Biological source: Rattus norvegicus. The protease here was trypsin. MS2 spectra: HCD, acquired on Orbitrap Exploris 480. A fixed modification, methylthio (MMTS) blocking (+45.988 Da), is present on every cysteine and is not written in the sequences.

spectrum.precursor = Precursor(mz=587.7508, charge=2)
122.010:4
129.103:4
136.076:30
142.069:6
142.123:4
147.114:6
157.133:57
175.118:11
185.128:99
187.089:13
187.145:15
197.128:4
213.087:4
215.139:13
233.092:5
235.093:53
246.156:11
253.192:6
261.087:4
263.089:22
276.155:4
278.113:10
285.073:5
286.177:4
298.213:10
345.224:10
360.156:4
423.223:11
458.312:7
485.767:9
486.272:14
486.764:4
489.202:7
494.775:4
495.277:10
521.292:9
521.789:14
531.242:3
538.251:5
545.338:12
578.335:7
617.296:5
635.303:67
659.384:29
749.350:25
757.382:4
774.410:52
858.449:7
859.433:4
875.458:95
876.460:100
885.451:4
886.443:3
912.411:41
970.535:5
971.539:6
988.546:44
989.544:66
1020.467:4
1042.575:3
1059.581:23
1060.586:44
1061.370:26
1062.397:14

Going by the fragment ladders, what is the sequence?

Charge 2+ and m/z 587.7508 put the neutral mass of the precursor at 1173.487 Da.

y series | from C-terminus | start H2O + H+ (19.018):
y1 147.114: +128.096 = K
y2 276.155: +129.041 = E
y3 423.223: +147.068 = F
y4 538.251: +115.028 = D
y5 635.303: +97.052 = P
y6 749.350: +114.047 = N
y7 912.411: +163.061 = Y
What is left from the last y ion to MH+: 262.08 = a gap consistent with C(+45.99) + L/I, or D + F, or M + M

These steps get as far as [262.08]YNPDFEK, leaving the gaps open.

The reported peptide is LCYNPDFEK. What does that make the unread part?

262.08 Da is LC(+45.99), whose residues add up to 262.081.
Its calculated mass is 1173.483 Da, and the precursor gives 1173.487.

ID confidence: very high
Assignments: y1-H2O at 129.103 | imm(Y) at 136.076 | y1 at 147.114 | a2 at 235.093 | b2 at 263.089 | y2 at 276.155 | int(PDF) at 360.156 | y3 at 423.223 | int(PDFE) at 489.202 | y4 at 538.251 | y5-H2O at 617.296 | y5 at 635.303 | y6 at 749.350 | y7 at 912.411
Likely also present: IALTDNSLVAR (2+), giving y1 at 175.118 | b2 at 185.128 | y2 at 246.156 | b3 at 298.213 | y3 at 345.224 | y4 at 458.312 | y5 at 545.338 | y6 at 659.384 | y7 at 774.410 | y8 at 875.458 | y9 at 988.546 | y10 at 1059.581